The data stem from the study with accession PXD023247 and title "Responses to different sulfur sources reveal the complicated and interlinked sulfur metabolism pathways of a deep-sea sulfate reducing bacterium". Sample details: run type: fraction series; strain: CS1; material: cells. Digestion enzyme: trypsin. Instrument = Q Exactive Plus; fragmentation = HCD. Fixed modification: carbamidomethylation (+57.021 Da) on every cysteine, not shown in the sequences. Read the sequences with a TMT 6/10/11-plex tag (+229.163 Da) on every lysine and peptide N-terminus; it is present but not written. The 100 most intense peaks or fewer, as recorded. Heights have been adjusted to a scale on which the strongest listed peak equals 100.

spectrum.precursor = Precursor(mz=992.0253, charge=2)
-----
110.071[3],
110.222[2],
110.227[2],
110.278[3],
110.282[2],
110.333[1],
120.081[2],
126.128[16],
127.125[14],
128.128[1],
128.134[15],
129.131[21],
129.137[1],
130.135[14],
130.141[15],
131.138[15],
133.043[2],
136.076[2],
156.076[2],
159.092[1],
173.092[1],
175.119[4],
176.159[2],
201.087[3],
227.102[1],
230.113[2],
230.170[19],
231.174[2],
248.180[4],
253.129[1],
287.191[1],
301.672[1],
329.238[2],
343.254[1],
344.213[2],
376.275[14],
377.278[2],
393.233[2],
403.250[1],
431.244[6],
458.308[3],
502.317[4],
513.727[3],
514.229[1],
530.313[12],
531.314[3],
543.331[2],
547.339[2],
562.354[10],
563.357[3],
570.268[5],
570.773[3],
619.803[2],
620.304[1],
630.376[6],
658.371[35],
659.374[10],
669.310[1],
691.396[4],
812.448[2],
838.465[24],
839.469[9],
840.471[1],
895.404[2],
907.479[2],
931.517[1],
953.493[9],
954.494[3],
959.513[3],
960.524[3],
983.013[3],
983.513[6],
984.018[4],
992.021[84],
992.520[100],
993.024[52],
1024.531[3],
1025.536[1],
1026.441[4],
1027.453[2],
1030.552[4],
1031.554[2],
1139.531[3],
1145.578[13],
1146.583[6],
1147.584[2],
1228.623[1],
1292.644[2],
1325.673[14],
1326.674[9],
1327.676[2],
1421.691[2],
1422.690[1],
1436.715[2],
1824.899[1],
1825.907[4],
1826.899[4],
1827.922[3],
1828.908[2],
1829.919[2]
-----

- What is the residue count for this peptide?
  Residues: 14.

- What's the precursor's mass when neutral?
  Neutral mass = 2 × (m/z − 1.00728) = 1982.036 Da.

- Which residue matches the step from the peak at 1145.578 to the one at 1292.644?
  Gap of 147.066 observed, consistent with residue mass 147.068 for phenylalanine (F).

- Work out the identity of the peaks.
  - 120.08: imm. F
- 126.13: reporter
- 127.13: reporter
- 128.13: reporter
- 128.13: reporter
- 129.13: reporter
- 129.14: reporter
- 130.14: reporter
- 130.14: reporter
- 131.14: reporter
- 159.09: imm. W
- 230.17: whole tag
- 231.17: whole tag iso1
- 287.19: b(1)
- 344.21: b(2)
- 376.28: y(1)
- 377.28: y(1) iso1
- 403.25: a(3)
- 431.24: b(3)
- 502.32: a(4)
- 530.31: b(4)
- 531.31: b(4) iso1
- 562.35: y(2)
- 563.36: y(2) iso1
- 630.38: a(5)
- 658.37: b(5)
- 659.37: b(5) iso1
- 691.40: y(3)
- 812.45: b(7)
- 838.47: y(4)
- 839.47: y(4) iso1
- 840.47: y(4) iso2
- 931.52: a(8)
- 953.49: y(5)
- 954.49: y(5) iso1
- 959.51: b(8)
- 960.52: b(8) iso1
- 983.01: precursor-H2O²⁺
- 983.51: precursor-NH3²⁺
- 984.02: precursor-NH3²⁺ iso1
- 992.02: precursor²⁺
- 992.52: precursor²⁺ iso1
- 993.02: precursor²⁺ iso2
- 1024.53: y(6)
- 1025.54: y(6) iso1
- 1030.55: b(9)
- 1031.55: b(9) iso1
- 1145.58: b(10)
- 1146.58: b(10) iso1
- 1147.58: b(10) iso2
- 1228.62: y(8)
- 1292.64: b(11)
- 1325.67: y(9)
- 1326.67: y(9) iso1
- 1327.68: y(9) iso2
- 1421.69: b(12)
- 1422.69: b(12) iso1
- 1436.72: y(10)-NH3

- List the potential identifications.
  * GGSVQPGFAN[Deamidated]FEWK | 99%